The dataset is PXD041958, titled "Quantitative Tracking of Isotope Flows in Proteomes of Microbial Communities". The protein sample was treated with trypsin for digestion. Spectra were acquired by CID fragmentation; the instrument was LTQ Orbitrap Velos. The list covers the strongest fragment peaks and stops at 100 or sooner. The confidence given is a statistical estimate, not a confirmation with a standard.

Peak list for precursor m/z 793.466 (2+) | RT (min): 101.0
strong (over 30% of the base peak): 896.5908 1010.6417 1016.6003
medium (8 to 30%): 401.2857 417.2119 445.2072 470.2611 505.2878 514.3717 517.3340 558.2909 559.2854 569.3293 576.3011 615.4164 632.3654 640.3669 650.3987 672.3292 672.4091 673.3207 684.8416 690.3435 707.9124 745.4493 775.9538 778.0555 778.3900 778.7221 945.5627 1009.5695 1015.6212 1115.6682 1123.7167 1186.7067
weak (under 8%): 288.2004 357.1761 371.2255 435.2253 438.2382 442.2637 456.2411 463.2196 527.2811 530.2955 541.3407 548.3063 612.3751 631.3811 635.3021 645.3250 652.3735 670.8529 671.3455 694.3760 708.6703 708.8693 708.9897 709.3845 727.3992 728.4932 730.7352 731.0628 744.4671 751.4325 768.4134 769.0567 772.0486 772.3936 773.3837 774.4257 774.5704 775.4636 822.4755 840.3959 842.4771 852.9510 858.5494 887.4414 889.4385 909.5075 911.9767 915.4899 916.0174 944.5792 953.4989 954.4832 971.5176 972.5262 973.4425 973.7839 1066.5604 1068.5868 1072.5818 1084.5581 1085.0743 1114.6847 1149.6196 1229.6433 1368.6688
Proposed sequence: ELGYLNPALTIILR (very high)
Calculated mass: 1584.9239 Da
Share of listed intensity explained: 40%
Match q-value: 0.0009
Measured neutral mass: 1584.917 Da
Order not fixed by the main ion series: E1-L2, G3-Y4, P7-A8, L13-R14
Fragment matches:
| m/z | ion |
|---|---|
| 288.2004 | y2 |
| 401.2857 | y3 |
| 435.2253 | a4 |
| 445.2072 | b4-H2O |
| 463.2196 | b4 |
| 514.3717 | y4 |
| 548.3063 | a5 |
| 558.2909 | b5-H2O |
| 576.3011 | b5 |
| 615.4164 | y5 |
| 672.3292 | b6-H2O |
| 672.4091 | y12 2+ |
| 673.3207 | b6-NH3 |
| 690.3435 | b6 |
| 728.4932 | y6 |
| 896.5908 | y8 |
| 953.4989 | b9-H2O |
| 954.4832 | b9-NH3 |
| 971.5176 | b9 |
| 972.5262 | b9 isotope |
| 1010.6417 | y9 |
| 1072.5818 | b10 |
| 1123.7167 | y10 |